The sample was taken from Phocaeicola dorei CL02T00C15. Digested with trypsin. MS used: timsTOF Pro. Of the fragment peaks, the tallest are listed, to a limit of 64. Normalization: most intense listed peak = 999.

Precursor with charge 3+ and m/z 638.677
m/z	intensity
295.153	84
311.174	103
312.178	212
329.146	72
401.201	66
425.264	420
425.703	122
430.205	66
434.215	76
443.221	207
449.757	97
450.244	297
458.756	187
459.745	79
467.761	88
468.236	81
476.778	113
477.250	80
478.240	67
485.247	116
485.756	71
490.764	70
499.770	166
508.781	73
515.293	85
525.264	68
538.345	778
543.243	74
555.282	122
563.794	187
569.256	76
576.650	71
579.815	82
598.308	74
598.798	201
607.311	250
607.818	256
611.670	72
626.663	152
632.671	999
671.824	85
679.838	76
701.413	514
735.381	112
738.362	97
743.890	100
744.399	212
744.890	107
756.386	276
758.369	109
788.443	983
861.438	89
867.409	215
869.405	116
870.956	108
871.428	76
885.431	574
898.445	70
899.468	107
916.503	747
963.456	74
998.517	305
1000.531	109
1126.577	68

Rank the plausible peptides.
EGLKDVNELQSYLIHR (confidence 99%)

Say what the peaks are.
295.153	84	y2-NH3
311.174	103	unknown
312.178	212	y2
329.146	72	int(DVN)
401.201	66	unknown
425.264	420	y3
425.703	122	unknown
430.205	66	unknown
434.215	76	b8-H2O++
443.221	207	b8++
449.757	97	y7-H2O++
450.244	297	y7-NH3++
458.756	187	y7++
459.745	79	unknown
467.761	88	unknown
468.236	81	unknown
476.778	113	unknown
477.250	80	unknown
478.240	67	unknown
485.247	116	unknown
485.756	71	unknown
490.764	70	b9-H2O++
499.770	166	b9++
508.781	73	unknown
515.293	85	y8++
525.264	68	b5-H2O
538.345	778	y4
543.243	74	unknown
555.282	122	b10-NH3++
563.794	187	b10++
569.256	76	unknown
576.650	71	unknown
579.815	82	y9++
598.308	74	b11-H2O++
598.798	201	b11-NH3++
607.311	250	b11++
607.818	256	b11++ iso1
611.670	72	unknown
626.663	152	unknown
632.671	999	p-H2O+++
671.824	85	unknown
679.838	76	b12-H2O++
701.413	514	y5
735.381	112	y12-NH3++
738.362	97	unknown
743.890	100	y12++
744.399	212	unknown
744.890	107	unknown
756.386	276	b7
758.369	109	unknown
788.443	983	y6
861.438	89	b15-H2O++
867.409	215	b8-H2O
869.405	116	unknown
870.956	108	unknown
871.428	76	unknown
885.431	574	b8
898.445	70	unknown
899.468	107	y7-NH3
916.503	747	y7
963.456	74	unknown
998.517	305	b9
1000.531	109	unknown
1126.577	68	b10

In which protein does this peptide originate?
beta-N-acetylhexosaminidase (FSA04_06635, A0A5C6L8R9), residues 340 to 355; number of other genes with the same peptide: 3.

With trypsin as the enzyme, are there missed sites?
The count is 1, after K4.

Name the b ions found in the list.
b7, b8, b9, b10 and b11.